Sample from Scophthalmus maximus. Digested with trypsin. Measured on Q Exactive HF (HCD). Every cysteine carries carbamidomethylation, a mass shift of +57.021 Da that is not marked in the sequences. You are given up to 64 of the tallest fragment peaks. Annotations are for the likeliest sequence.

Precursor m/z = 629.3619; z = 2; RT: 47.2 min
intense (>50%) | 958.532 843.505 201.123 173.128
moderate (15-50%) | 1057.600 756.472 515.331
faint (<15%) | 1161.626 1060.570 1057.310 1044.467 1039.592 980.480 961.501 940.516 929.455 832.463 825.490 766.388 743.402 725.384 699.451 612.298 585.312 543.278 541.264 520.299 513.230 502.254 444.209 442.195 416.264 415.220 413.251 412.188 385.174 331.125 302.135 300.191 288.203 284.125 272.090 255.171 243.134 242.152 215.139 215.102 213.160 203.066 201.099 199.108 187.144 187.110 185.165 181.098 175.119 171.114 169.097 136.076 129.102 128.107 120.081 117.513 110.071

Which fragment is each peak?
y9 at 958.532; b2 at 201.123; a2 at 173.128; y8 at 843.505; y10 at 1057.600; y7 at 756.472; y4 at 515.331; y6 at 699.451; y3 at 416.264; b3 at 300.191; internal VD at 215.102; y1 at 175.119; y2 at 288.203; y9-H2O at 940.516; b4 at 415.220; internal VDS at 302.135; internal VD-CO at 187.110; y10-H2O++ at 520.299; y10-H2O at 1039.592; internal LV-CO at 185.165; internal DSGA at 331.125; b7-H2O at 612.298; internal DS at 203.066; y8-H2O++ at 413.251; y8-H2O at 825.490; b8-H2O at 725.384; internal VDS-H2O at 284.125; internal LV at 213.160; b6-H2O at 541.264; b5 at 502.254; internal QL at 242.152

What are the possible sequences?
SLVDSGALVQLR
Confidence in the match: secure, 99%